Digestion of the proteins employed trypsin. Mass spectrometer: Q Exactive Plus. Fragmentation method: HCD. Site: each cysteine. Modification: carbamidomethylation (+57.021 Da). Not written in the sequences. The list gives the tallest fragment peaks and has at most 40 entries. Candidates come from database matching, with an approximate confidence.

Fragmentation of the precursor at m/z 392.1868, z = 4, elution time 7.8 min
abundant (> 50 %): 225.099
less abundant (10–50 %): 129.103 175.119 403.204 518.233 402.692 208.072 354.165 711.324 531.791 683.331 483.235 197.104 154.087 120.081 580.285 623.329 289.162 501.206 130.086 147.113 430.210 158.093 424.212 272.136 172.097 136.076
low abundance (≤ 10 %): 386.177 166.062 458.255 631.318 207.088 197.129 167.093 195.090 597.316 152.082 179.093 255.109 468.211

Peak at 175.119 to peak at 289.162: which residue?
The gap comes to 114.043. The residue that fits is asparagine (N), residue mass 114.043.

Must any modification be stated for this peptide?
No modifications to list.

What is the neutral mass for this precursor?
The value is 1564.718 Da, the product of (m/z − 1.00728) and 4.

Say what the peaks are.
m/z 175.12: y1
m/z 289.16: y2
m/z 403.20: y3
m/z 518.23: y4
m/z 631.32: y5
m/z 430.21: y7(2+)
m/z 225.10: b2
m/z 354.17: b6(2+)
m/z 402.69: b7(2+)
m/z 468.21: b8(2+)
m/z 158.09: y1-NH3
m/z 272.14: y2-NH3
m/z 386.18: y3-NH3
m/z 501.21: y4-NH3
m/z 207.09: b2-H2O
m/z 197.10: a2
m/z 483.24: internal PNRD
m/z 580.29: internal PNRDP
m/z 711.32: internal PNRDPM

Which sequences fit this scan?
SHPNRDPMIDNNR (prob. 99%)

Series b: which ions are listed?
b2, b6, b7 and b8.

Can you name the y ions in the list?
y1, y2, y3, y4, y5 and y7.